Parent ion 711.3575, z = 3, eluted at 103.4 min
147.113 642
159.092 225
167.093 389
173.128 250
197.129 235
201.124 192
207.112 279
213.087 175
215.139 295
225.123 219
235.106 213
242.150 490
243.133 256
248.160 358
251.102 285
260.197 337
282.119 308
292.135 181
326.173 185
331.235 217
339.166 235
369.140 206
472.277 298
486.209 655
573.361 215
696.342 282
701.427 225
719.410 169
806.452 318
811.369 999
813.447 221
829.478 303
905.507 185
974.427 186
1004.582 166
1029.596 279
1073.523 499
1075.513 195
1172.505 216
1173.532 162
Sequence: (cam)-HSFGPLDYESLQQELALK
Confidence: 55%
Competing matches: H(cam)SFGPLDYESLQQELALK, probability 20%
The peaks do not settle the modification site.
Precursor neutral mass: 2131.051 Da
What each peak is, taking the likeliest candidate: 147.11: y1 | 260.20: y2 | 331.24: y3 | 573.36: y5 | 701.43: y6 | 829.48: y7 | 1029.60: y9 | 282.12: b2 | 486.21: b4 | 292.14: b5++ | 696.34: b6 | 811.37: b7 | 974.43: b8 | 1172.51: b10-H2O | 167.09: a1 | 173.13: SL-CO internal | 201.12: SL internal | 207.11: SF-CO internal | 215.14: EL-CO internal | 225.12: EL-H2O internal | 235.11: SF internal | 242.15: LQ internal | 243.13: EL internal | 326.17: PLD internal

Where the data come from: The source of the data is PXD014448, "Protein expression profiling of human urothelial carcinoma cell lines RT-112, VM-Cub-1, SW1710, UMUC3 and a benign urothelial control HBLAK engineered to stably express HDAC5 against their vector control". Organism of origin: Homo sapiens. Sample conditions: strain: SW1710; material: cultured cells; genotype: empty vector control; health: urothelial carcinoma; medium: DMEM GlutaMAX with 10% fetal calf serum. Enzyme used for proteolysis: trypsin. Which instrument and fragmentation? Q Exactive and HCD.